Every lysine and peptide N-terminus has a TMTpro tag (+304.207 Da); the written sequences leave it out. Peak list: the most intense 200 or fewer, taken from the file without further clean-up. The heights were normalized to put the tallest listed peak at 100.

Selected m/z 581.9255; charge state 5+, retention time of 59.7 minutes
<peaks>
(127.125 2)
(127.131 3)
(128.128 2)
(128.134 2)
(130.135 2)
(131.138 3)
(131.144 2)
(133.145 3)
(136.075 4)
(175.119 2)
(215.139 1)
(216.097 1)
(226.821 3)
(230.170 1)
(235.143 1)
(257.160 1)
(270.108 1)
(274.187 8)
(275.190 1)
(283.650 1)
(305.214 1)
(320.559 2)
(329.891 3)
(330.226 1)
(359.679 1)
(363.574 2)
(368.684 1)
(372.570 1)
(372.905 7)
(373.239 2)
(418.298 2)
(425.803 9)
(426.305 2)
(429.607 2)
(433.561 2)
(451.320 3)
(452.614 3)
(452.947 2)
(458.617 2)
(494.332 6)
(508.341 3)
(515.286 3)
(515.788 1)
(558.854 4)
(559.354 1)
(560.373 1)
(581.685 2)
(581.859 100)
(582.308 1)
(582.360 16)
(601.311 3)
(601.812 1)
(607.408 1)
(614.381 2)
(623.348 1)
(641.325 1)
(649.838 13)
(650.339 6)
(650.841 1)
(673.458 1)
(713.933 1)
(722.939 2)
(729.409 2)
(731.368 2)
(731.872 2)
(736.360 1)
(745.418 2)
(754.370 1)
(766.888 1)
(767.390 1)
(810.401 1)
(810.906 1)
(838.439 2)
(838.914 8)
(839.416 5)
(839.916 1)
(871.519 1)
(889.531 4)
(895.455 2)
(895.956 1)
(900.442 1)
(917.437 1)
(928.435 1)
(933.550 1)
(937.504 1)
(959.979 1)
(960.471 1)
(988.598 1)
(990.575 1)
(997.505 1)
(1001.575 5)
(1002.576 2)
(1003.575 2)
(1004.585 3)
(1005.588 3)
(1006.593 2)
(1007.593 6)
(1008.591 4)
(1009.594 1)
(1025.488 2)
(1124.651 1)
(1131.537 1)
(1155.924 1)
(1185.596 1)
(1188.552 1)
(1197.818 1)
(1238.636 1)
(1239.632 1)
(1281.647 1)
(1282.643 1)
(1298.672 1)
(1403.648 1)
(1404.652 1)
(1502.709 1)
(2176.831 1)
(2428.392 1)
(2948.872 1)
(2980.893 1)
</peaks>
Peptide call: IKHEIGSAYPGDEVREIEVR, probability 99%
Modifications: only the fixed ones
Calculated mass: 2904.5955 Da
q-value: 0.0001
Measured neutral mass: 2904.591 Da
Identified fragments: 127.125: reporter ion | 127.131: reporter ion | 128.128: reporter ion | 128.134: reporter ion | 130.135: reporter ion | 131.138: reporter ion | 131.144: reporter ion | 133.145: reporter ion | 136.075: immonium Y | 175.119: y1 | 216.097: int. GSA | 257.160: y2-NH3 | 270.108: int. PGD | 274.187: y2 | 275.190: y2 isotope | 305.214: tag ion | 329.891: b3³⁺ | 330.226: b3³⁺ isotope | 372.905: b4³⁺ | 373.239: b4³⁺ isotope | 418.298: b1 | 425.803: b2²⁺ | 426.305: b2²⁺ isotope | 429.607: b6³⁺ | 433.561: y11³⁺ | 458.617: b7³⁺ | 494.332: b3²⁺ | 515.286: y8²⁺ | 515.788: y8²⁺ isotope | 558.854: b4²⁺ | 559.354: b4²⁺ isotope | 601.311: y10²⁺ | 601.812: y10²⁺ isotope | 641.325: y11-NH3²⁺ | 649.838: y11²⁺ | 650.339: y11²⁺ isotope | 650.841: y11²⁺ 2nd isotope | 713.933: b8-H2O²⁺ | 722.939: b8²⁺ | 731.368: y12²⁺ | 731.872: y12²⁺ isotope | 766.888: y13²⁺ | 767.390: y13²⁺ isotope | 810.401: y14²⁺ | 810.906: y14²⁺ isotope | 838.914: y15²⁺ | 839.416: y15²⁺ isotope | 839.916: y15²⁺ 2nd isotope | 895.455: y16²⁺ | 895.956: y16²⁺ isotope | 959.979: y17²⁺ | 1281.647: y11-NH3 | 1282.643: y11-NH3 isotope | 1298.672: y11
Likely co-fragmented peptide: NM(ox)STYVDYK (3+), giving 451.320: y1 | 614.381: y2 | 729.409: y3 | 754.370: b4 | 917.437: b5 | 1131.537: b7

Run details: The enzyme used for digestion was trypsin. Which instrument? Orbitrap Fusion Lumos.